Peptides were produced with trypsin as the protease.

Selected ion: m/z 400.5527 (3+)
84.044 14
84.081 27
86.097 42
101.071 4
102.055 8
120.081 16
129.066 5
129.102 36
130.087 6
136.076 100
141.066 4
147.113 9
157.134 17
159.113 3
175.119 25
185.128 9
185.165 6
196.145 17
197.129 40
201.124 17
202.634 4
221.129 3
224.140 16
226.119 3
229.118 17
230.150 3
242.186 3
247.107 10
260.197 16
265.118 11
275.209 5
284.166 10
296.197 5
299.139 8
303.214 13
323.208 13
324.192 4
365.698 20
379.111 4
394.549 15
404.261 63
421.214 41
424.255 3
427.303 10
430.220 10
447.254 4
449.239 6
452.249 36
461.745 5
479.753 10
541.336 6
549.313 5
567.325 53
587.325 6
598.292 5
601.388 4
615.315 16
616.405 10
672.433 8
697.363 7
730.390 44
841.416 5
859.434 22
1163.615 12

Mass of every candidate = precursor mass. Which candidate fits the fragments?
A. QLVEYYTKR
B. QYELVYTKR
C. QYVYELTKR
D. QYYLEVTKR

Choose A, QLVEYYTKR.

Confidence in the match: high, 99%
Fragment annotation: [(136.076, "immonium Y"), (404.261, "y3"), (567.325, "y4"), (730.390, "y5"), (86.097, "immonium L/I"), (421.214, "y6-H2O(2+)"), (452.249, "b4-H2O"), (84.081, "immonium K-NH3"), (175.119, "y1"), (859.434, "y6"), (365.698, "y5(2+)"), (229.118, "VE internal"), (201.124, "VE-CO internal"), (224.140, "b2-H2O"), (615.315, "b5-H2O"), (394.549, "prec-H2O(3+)"), (84.044, "immonium E-H2O"), (323.208, "b3-H2O"), (303.214, "y2"), (265.118, "YT internal"), (430.220, "y6(2+)"), (247.107, "YT-H2O internal"), (479.753, "y7(2+)"), (284.166, "y4(2+)"), (102.055, "immonium E"), (841.416, "y6-H2O"), (549.313, "y4-H2O"), (324.192, "b3-NH3"), (101.071, "a1"), (202.634, "y3(2+)"), (230.150, "TK internal")]